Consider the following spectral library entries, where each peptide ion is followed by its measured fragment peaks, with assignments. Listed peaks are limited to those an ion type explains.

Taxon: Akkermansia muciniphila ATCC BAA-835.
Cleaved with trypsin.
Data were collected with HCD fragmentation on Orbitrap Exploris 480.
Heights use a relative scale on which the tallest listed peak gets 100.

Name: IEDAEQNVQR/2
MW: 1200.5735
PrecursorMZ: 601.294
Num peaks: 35
102.0549 4 imm. E
112.0872 1 imm. R-NH3
159.0764 2 int(DA-CO)
175.1189 24 y1
187.0716 2 int(DA)
201.0875 2 int(AE)
215.1389 39 a2
227.0653 1 int(ED-H2O)
243.1339 24 b2
245.0770 3 int(ED)
286.1500 2 y2-NH3
298.1033 2 int(EDA-H2O)
303.1772 10 y2
316.1136 4 int(EDA)
358.1606 15 b3
401.2042 2 a4
402.2469 5 y3
429.1968 3 b4
445.1570 2 int(EDAE)
499.2633 2 y4-NH3
516.2889 17 y4
592.2827 2 precursor-H2O^2
627.3220 5 y5-NH3
644.3468 29 y5
755.3768 2 y6-H2O
756.3641 2 y6-NH3
773.3891 26 y6
844.4266 29 y7
899.4141 1 b8
941.4499 3 y8-H2O
942.4291 7 y8-NH3
959.4535 100 y8
1070.4874 7 y9-H2O
1071.4740 5 y9-NH3
1088.4960 35 y9
Conf.: 99%

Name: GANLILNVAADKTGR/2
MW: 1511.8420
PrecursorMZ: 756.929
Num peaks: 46
101.0710 3 a2
129.0658 3 b2
175.1187 3 y1
199.1811 2 int(LI-CO)
200.1391 3 int(NL-CO)
227.1760 1 int(LI)
228.1339 5 int(NL)
232.1395 2 y2
243.1086 33 b3
315.1661 1 int(ADK)
328.1974 23 a4
333.1879 4 y3
339.1669 2 b4-NH3
341.2183 4 int(NLI)
356.1926 46 b4
441.2820 9 a5
452.2501 11 b5-NH3
454.3036 1 int(NLIL)
461.2831 13 y4
466.2472 2 y9^2
469.2769 17 b5
522.7935 8 y10^2
554.3696 2 a6
565.3353 4 b6-NH3
576.3099 5 y5
579.3348 8 y11^2
582.3641 5 b6
635.8795 5 y12^2
641.3580 2 b13^2
647.3473 11 y6
679.3782 2 b7-NH3
692.8984 3 y13^2
696.3978 1 b7
701.3596 2 y7-NH3
718.3832 41 y7
748.4164 7 precursor-NH3^2
778.4465 3 b8-NH3
795.4761 3 b8
817.4517 18 y8
914.4682 7 y9-NH3
931.4950 55 y9
1027.5530 10 y10-NH3
1044.5792 100 y10
1140.6403 3 y11-NH3
1157.6625 35 y11
1270.7498 4 y12
Conf.: 99%

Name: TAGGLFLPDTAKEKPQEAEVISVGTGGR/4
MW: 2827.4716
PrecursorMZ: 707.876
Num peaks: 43
101.0709 14 imm. Q
120.0806 16 imm. F
145.0970 96 a2
173.0920 49 b2
175.1191 5 y1
200.1388 4 int(AK)
228.1342 16 int(GGL)
230.1136 6 b3
233.1645 11 int(LF-CO)
261.1593 9 int(LF)
287.1346 9 b4
318.1814 7 int(GLF)
372.2257 8 a5
375.2023 25 int(GGLF)
382.2100 6 b5-H2O
390.2110 5 y4
400.2189 6 b5
447.2311 43 y5
513.2646 5 int(PDTAK)
529.2758 6 b6-H2O
546.2991 16 y6
547.2951 7 b6
633.3311 47 y7
700.3615 7 y14^2
723.7103 34 y21^3
746.4151 29 y8
755.3947 3 b15-NH3^2
761.4084 11 y22^3
810.4332 9 y23^3
845.4870 12 y9
886.1414 19 y26^3
892.9770 6 y17^2
928.5038 4 y18^2
974.5272 9 y10
979.0218 11 y19^2
1036.5306 5 y20^2
1045.5609 7 y11
1076.0690 6 y21-H2O^2
1076.5500 9 y21-NH3^2
1085.0675 100 y21^2
1141.6078 10 y22^2
1215.1332 4 y23^2
1399.7219 17 y14
Conf.: 99%

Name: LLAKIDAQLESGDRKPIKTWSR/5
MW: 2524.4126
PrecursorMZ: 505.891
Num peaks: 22
101.0710 17 imm. Q
102.0549 37 imm. E
175.1194 15 y1
199.1804 100 a2
227.1754 26 b2
477.6003 32 y12^3
520.6130 44 y13^3
558.3073 77 y14^3
586.3514 17 y9^2
624.6755 25 y16^3
663.0155 36 y17^3
672.3821 16 y11^2
677.3679 15 y5
693.3979 33 b19^3
700.7123 84 y18^3
715.8963 70 y12^2
743.4139 24 y19^3
771.9145 15 y13-NH3^2
780.4186 61 y13^2
784.4548 42 b21^3
836.9568 38 y14^2
994.0297 19 y17^2
Conf.: 99%